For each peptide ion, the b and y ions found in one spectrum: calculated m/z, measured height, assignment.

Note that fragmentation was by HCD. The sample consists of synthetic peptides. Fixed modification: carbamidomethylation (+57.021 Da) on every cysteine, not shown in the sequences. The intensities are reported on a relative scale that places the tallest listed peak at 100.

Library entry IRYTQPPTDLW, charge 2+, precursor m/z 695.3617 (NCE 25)
205.10;25% [y1] 270.19;3% [b2] 318.18;9% [y2] 331.68;1% [b5^2] 380.21;3% [b6^2]
428.74;1% [b7^2] 433.21;1% [y3] 479.26;2% [b8^2] 534.30;4% [b4] 536.77;15% [b9^2]
593.32;17% [b10^2] 631.31;5% [y5] 638.82;1% [y10^2] 662.36;100% [b5] 728.36;67% [y6]
759.41;6% [b6] 856.42;1% [y7] 957.52;6% [b8] 1072.54;39% [b9] 1120.53;1% [y9]
1185.63;34% [b10]

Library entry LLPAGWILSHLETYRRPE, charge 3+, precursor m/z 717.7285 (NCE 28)
148.06;4% [y1] 227.18;15% [b2] 245.11;6% [y2] 324.23;1% [b3] 411.22;2% [y6^2]
452.29;1% [b5] 475.74;1% [y7^2] 532.28;1% [y8^2] 600.81;2% [y9^2] 638.37;2% [b6]
644.33;10% [y10^2] 700.87;15% [y11^2] 757.41;21% [y12^2] 850.45;9% [y13^2] 878.96;39% [y14^2]
914.48;21% [y15^2] 954.04;2% [b16^2] 963.01;100% [y16^2] 1019.55;2% [y17^2]

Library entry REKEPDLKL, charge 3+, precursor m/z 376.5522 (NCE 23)
132.10;31% [y1] 207.63;2% [b3^2] 260.20;25% [y2] 272.15;82% [b4^2] 286.15;17% [b2]
293.18;100% [y5^2] 320.67;11% [b5^2] 373.28;26% [y3] 378.19;47% [b6^2] 414.25;40% [b3]
434.73;26% [b7^2] 488.31;17% [y4] 498.78;65% [b8^2] 543.29;57% [b4] 585.36;66% [y5]
714.40;1% [y6] 755.37;20% [b6] 868.45;14% [b7]

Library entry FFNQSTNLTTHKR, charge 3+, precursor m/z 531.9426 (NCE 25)
175.12;4% [y1] 271.16;1% [y4^2] 295.14;14% [b2] 303.21;1% [y2] 321.69;1% [y5^2]
378.23;1% [y6^2] 409.19;3% [b3] 435.25;1% [y7^2] 440.27;1% [y3] 485.78;4% [y8^2]
529.29;19% [y9^2] 537.25;2% [b4] 541.32;2% [y4] 593.32;13% [y10^2] 642.37;1% [y5]
650.34;100% [y11^2] 723.88;21% [y12^2] 755.45;1% [y6] 839.37;1% [b7] 869.50;1% [y7]
970.54;1% [y8] 1057.57;2% [y9]

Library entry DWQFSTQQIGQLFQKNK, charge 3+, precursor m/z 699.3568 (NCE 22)
302.11;27% [b2] 430.17;16% [b3] 481.77;2% [y8^2] 577.24;6% [b4] 602.35;2% [y10^2]
666.38;3% [y11^2] 716.90;9% [y12^2] 760.41;42% [y13^2] 833.95;100% [y14^2] 897.98;80% [y15^2]

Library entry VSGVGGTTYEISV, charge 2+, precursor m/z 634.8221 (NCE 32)
118.09;23% [y1] 187.11;19% [b2] 205.12;100% [y2] 244.13;8% [b3] 318.20;6% [y3]
343.20;6% [b4] 447.24;1% [y4] 457.24;1% [b6] 558.29;2% [b7] 659.34;5% [b8]
822.40;6% [b9] 951.44;25% [b10] 1064.53;5% [b11]

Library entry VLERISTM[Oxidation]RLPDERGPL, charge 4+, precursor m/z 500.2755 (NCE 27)
132.10;1% [y1] 213.16;5% [b2] 229.15;1% [y2] 249.66;1% [b4^2] 286.18;1% [y3]
306.20;1% [b5^2] 342.20;1% [b3] 349.71;1% [b6^2] 392.20;1% [y7^2] 400.24;1% [b7^2]
434.23;1% [y11^3] 442.28;1% [y4] 498.30;1% [b4] 526.80;1% [y9^2] 551.81;1% [b9^2]
552.97;4% [y14^3] 571.32;4% [y5] 571.64;1% [b14^3] 590.65;4% [b15^3] 595.98;90% [y15^3]
600.31;2% [y10^2] 611.39;1% [b5] 633.68;100% [y16^3] 650.84;2% [y11^2] 686.35;1% [y6]
694.35;2% [y12^2] 714.39;1% [b12^2] 750.90;1% [y13^2] 783.40;2% [y7] 896.48;1% [y8]

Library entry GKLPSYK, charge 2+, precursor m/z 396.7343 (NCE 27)
147.11;8% [y1] 186.12;49% [b2] 247.63;1% [y4^2] 299.21;27% [b3] 304.18;1% [y5^2]
310.18;15% [y2] 368.22;4% [y6^2] 396.26;1% [b4] 483.29;1% [b5] 494.26;100% [y4]
607.34;68% [y5] 646.36;2% [b6]

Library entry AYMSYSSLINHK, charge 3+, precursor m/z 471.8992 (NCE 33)
147.11;21% [y1] 235.11;59% [b2] 256.15;2% [y4^2] 284.17;44% [y2] 312.70;4% [y5^2]
356.21;7% [y6^2] 366.15;2% [b3] 398.21;64% [y3] 399.73;18% [y7^2] 453.18;2% [b4]
481.26;25% [y8^2] 511.30;50% [y4] 524.77;28% [y9^2] 590.29;17% [y10^2] 624.38;29% [y5]
711.41;53% [y6] 798.45;100% [y7] 961.51;32% [y8] 1048.54;42% [y9] 1179.58;1% [y10]

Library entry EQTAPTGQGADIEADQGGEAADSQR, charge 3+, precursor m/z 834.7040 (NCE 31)
175.12;49% [y1] 258.11;22% [b2] 303.18;9% [y2] 359.16;15% [b3] 390.21;59% [y3]
430.19;16% [b4] 505.24;34% [y4] 576.27;46% [y5] 647.31;66% [y6] 776.35;18% [y7]
813.37;14% [b8] 833.37;50% [y8] 890.40;100% [y9] 941.43;9% [b10] 1018.45;41% [y10]
1036.96;9% [y21^2] 1056.46;25% [b11] 1133.48;32% [y11] 1169.54;10% [b12] 1204.52;33% [y12]
1298.59;6% [b13] 1333.56;21% [y13] 1446.65;6% [y14]

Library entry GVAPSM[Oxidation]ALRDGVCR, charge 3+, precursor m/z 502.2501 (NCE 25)
157.10;26% [b2] 175.12;1% [y1] 228.13;10% [b3] 325.19;1% [b4] 335.15;1% [y2]
381.69;1% [y6^2] 438.23;1% [y7^2] 473.75;2% [y8^2] 491.24;2% [y4] 507.76;1% [b10^2]
547.27;2% [y9^2] 590.78;13% [y10^2] 606.27;1% [y5] 630.29;1% [b7] 639.31;100% [y11^2]
665.82;1% [b13^2] 674.83;65% [y12^2]

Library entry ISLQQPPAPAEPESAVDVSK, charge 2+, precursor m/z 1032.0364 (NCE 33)
147.11;5% [y1] 201.12;17% [b2] 234.14;13% [y2] 314.21;3% [b3] 333.21;6% [y3]
442.27;19% [b4] 448.24;12% [y4] 547.31;4% [y5] 570.32;14% [b5] 614.81;9% [y12^2]
618.35;4% [y6] 650.33;3% [y13^2] 667.38;3% [b6] 698.85;4% [y14^2] 705.38;6% [y7]
747.38;93% [y15^2] 835.47;4% [b8] 931.47;41% [y9] 1060.52;6% [y10] 1228.61;38% [y12]
1299.64;9% [y13] 1396.70;25% [y14] 1493.75;100% [y15]

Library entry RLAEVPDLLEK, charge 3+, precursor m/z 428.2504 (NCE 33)
147.11;12% [y1] 270.19;3% [b2] 276.16;8% [y2] 341.23;14% [b3] 357.71;16% [y6^2]
389.24;8% [y3] 470.27;100% [b4] 502.32;12% [y4] 569.34;16% [b5] 617.35;14% [y5]
714.40;26% [y6] 781.42;2% [b7]

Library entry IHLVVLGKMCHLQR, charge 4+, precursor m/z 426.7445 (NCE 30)
175.12;27% [y1] 251.15;58% [b2] 303.18;15% [y2] 357.18;5% [y5^2] 364.23;39% [b3]
381.54;7% [y9^3] 416.26;19% [y3] 422.70;17% [y6^2] 430.24;17% [b11^3] 463.30;32% [b4]
485.28;5% [y12^3] 486.75;18% [y7^2] 515.26;100% [y8^2] 530.96;23% [y13^3] 553.32;20% [y4]
562.37;25% [b5] 571.80;49% [y9^2] 621.33;48% [y10^2] 670.87;19% [y11^2] 713.35;33% [y5]
844.39;35% [y6] 1029.51;6% [y8]